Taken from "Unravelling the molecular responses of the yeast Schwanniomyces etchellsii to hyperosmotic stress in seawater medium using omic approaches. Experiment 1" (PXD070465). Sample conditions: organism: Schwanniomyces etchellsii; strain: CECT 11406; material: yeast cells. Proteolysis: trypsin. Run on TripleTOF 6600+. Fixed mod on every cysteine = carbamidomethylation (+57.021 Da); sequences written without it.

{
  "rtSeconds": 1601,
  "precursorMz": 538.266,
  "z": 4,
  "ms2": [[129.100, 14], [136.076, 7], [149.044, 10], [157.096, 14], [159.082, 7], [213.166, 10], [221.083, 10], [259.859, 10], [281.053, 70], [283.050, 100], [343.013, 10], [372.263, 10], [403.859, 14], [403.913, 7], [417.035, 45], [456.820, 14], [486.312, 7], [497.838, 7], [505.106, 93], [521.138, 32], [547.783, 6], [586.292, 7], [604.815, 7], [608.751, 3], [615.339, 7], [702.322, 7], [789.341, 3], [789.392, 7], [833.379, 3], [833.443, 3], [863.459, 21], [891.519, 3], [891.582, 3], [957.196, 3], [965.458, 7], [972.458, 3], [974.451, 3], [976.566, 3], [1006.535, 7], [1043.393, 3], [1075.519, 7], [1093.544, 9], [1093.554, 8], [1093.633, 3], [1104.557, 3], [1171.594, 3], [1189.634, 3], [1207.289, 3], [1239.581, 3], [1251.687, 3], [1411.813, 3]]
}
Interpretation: GVEWTEQNLSDYLENPKK
Confidence: high, 90%
Also possible: none close
Mods: none | Elemental formula: C95H144N24O33 | Backbone bonds with an ion: 8 of 17 | Neutral mass: 2149.035 Da | Order not fixed by the main ion series: G1-V2, E3-T5, Q7-L9, D11-L13, P16-K18
Identified fragments: 372.263 (y3), 486.312 (y4), 615.339 (y5), 1006.535 (y8), 1093.554 (y9), 789.392 (y13++), 157.096 (b2), 702.322 (b6), 1189.634 (y10-NH3), 129.100 (a2), 136.076 (Y immonium)